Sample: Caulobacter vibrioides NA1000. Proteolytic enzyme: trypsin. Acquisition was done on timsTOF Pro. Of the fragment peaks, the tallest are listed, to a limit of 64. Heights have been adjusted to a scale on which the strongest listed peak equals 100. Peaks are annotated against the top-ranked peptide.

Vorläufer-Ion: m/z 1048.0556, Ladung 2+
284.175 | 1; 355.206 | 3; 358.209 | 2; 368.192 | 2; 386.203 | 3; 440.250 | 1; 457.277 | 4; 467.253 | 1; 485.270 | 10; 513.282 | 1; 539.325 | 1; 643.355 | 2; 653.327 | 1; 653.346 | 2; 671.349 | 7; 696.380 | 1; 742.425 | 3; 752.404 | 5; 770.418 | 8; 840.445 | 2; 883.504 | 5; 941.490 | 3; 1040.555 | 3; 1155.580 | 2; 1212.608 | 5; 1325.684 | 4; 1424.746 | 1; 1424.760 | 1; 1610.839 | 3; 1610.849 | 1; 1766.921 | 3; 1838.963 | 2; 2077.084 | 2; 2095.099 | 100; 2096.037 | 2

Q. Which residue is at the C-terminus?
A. K, lysine.

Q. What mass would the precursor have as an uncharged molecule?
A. It is 2094.097 Da, since (m/z − 1.00728) × 2 gives that value.

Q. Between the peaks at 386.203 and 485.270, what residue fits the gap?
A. A residue mass of 99.068, that of valine (V), matches the observed gap of 99.067.

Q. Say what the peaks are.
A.
m/z 284.175: y2
m/z 355.206: y3
m/z 358.209: a5
m/z 368.192: b5-H2O
m/z 386.203: b5
m/z 457.277: a6
m/z 467.253: b6-H2O
m/z 485.270: b6
m/z 643.355: a7
m/z 653.346: b7-H2O
m/z 671.349: b7
m/z 696.380: y6
m/z 742.425: a8
m/z 752.404: b8-H2O
m/z 770.418: b8
m/z 840.445: y8
m/z 883.504: b9
m/z 941.490: y9
m/z 1040.555: y10
m/z 1155.580: y11
m/z 1212.608: y12
m/z 1325.684: y13
m/z 1424.760: y14
m/z 1610.839: y15
m/z 1766.921: y17
m/z 2095.099: p

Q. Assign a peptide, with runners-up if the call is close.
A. TGVAGVWVIGDVTSGPMLAHK
Assignment confidence: 99%
Other possibilities: none